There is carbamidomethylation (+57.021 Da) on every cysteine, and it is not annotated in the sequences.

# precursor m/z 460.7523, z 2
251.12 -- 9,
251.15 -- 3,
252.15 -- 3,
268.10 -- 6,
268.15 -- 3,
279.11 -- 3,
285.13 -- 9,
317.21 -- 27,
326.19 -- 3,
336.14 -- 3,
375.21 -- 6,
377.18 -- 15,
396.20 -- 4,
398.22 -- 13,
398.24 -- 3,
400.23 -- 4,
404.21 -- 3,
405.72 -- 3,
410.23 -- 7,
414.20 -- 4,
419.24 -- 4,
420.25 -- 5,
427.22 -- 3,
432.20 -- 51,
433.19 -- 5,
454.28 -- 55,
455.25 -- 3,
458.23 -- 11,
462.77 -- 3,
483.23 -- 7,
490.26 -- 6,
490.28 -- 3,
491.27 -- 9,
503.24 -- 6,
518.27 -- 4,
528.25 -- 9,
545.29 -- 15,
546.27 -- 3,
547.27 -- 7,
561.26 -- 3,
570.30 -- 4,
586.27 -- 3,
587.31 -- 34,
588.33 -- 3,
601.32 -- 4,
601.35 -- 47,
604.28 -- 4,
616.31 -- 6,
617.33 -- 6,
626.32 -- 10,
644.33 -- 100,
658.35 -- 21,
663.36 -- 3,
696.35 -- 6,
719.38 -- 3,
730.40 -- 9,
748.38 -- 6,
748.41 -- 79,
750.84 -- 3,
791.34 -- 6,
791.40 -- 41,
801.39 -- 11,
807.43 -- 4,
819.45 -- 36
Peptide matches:
- TAFFHLGK | near certain
Modified residues: none
Calculated monoisotopic mass: 919.4916 Da
Mass error: -1.7 ppm
Share of listed intensity explained: 41%
Backbone bonds with an ion: 5 of 7
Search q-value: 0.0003
From protein: Phosphate import ATP-binding protein PstB (pstB, B8GYG4)
Observed mass: 919.490 Da
Order not fixed by the main ion series: L6-K8
Ion assignments: 317.21 -> y3, 398.22 -> int. FHL, 410.23 -> y7++, 432.20 -> int. FFH, 454.28 -> y4, 586.27 -> b5-H2O, 601.35 -> y5, 604.28 -> b5, 748.41 -> y6, 819.45 -> y7
Looks chimeric with: MFGPLSDR [z=2] - 279.11 -> b2, 336.14 -> b3, 377.18 -> y3, 433.19 -> b4, 490.26 -> y4, 546.27 -> b5, 587.31 -> y5, 644.33 -> y6, 791.40 -> y7

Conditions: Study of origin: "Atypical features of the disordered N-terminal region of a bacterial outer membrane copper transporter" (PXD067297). Sampled organism(s): Caulobacter vibrioides NA1000. Sample conditions: strain: NA1000; medium: PYE. The enzyme used for digestion was trypsin. The mass spectrometer was timsTOF Pro.